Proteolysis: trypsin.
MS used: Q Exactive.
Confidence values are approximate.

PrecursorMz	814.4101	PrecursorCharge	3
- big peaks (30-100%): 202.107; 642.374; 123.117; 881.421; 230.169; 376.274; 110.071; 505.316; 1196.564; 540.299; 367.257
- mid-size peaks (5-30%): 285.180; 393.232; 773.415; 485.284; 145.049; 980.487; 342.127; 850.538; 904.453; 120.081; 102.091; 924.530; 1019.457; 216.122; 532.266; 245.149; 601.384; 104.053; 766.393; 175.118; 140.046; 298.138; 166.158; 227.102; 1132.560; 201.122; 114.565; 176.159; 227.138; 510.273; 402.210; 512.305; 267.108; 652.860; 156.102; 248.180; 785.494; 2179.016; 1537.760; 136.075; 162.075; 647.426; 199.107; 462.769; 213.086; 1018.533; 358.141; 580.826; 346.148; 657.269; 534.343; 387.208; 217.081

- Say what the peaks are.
  642.374 → y(3)
881.421 → b(5)
230.169 → tag ion
376.274 → y(1)
110.071 → Imm-H
505.316 → y(2)
1196.564 → b(8)
540.299 → b(2)
393.232 → b(1)
773.415 → y(4)
980.487 → b(6)
342.127 → PED internal
904.453 → y(5)
120.081 → Imm-F
104.053 → Imm-M
766.393 → b(4)
227.102 → PE internal
1132.560 → y(7)
201.122 → VT internal
512.305 → a(2)
267.108 → HE internal
1537.760 → b(11)
136.075 → Imm-Y
199.107 → PE-CO internal
657.269 → PEDVTD internal
387.208 → y(4)++
217.081 → TD internal

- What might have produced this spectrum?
  [TMT6plex]-YFPEDVTDILDMMHEK[TMT6plex]
Reliability: 99%